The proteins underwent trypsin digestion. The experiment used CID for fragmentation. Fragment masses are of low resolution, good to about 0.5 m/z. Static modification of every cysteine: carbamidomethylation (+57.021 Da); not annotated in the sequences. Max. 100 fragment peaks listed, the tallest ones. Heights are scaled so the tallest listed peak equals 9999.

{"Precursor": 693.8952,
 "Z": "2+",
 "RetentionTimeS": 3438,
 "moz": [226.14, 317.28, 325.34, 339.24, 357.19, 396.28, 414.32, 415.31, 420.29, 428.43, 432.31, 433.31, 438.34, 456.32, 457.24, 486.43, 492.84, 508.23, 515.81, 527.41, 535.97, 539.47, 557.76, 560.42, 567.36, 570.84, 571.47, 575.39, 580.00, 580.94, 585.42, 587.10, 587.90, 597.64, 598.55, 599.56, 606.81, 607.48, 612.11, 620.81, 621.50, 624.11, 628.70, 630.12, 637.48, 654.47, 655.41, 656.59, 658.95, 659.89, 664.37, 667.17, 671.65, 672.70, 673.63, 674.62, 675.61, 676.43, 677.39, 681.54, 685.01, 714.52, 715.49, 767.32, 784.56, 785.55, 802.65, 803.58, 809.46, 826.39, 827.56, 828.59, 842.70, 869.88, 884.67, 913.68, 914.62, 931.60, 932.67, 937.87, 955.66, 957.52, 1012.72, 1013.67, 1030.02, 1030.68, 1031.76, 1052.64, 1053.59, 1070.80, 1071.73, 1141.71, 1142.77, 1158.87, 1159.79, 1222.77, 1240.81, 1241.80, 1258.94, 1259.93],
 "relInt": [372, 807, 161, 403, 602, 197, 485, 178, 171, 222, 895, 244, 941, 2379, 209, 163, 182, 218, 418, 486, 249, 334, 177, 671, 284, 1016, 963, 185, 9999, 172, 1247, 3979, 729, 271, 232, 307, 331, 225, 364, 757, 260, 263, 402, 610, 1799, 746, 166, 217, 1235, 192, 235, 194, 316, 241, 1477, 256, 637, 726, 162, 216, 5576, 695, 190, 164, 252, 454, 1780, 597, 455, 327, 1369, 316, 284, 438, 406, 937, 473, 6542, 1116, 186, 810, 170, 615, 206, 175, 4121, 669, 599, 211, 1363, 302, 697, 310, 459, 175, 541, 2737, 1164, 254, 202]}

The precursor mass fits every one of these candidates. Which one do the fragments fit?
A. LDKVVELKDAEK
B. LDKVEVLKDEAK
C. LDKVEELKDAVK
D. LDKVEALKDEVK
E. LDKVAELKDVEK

C.

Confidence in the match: 99%
Explained peaks:
| m/z | ion |
|---|---|
| 317.28 | y3 |
| 339.24 | b3-H2O |
| 428.43 | a4 |
| 432.31 | y4 |
| 433.31 | y4 13C |
| 438.34 | b4-H2O |
| 456.32 | b4 |
| 457.24 | b4 13C |
| 560.42 | y5 |
| 567.36 | b5-H2O |
| 580.00 | y10^2+ |
| 585.42 | b5 |
| 637.48 | y11^2+ |
| 656.59 | y6-NH3 |
| 673.63 | y6 |
| 674.62 | y6 13C |
| 685.01 | precursor-H2O^2+ |
| 714.52 | b6 |
| 715.49 | b6 13C |
| 784.56 | y7-H2O |
| 785.55 | y7-NH3 |
| 802.65 | y7 |
| 803.58 | y7 13C |
| 809.46 | b7-H2O |
| 827.56 | b7 |
| 828.59 | b7 13C |
| 913.68 | y8-H2O |
| 931.60 | y8 |
| 932.67 | y8 13C |
| 955.66 | b8 |
| 1012.72 | y9-H2O |
| 1030.68 | y9 |
| 1031.76 | y9 13C |
| 1052.64 | b9-H2O |
| 1070.80 | b9 |
| 1071.73 | b9 13C |
| 1158.87 | y10 |
| 1159.79 | y10 13C |
| 1222.77 | b11-H2O |
| 1240.81 | b11 |
| 1241.80 | b11 13C |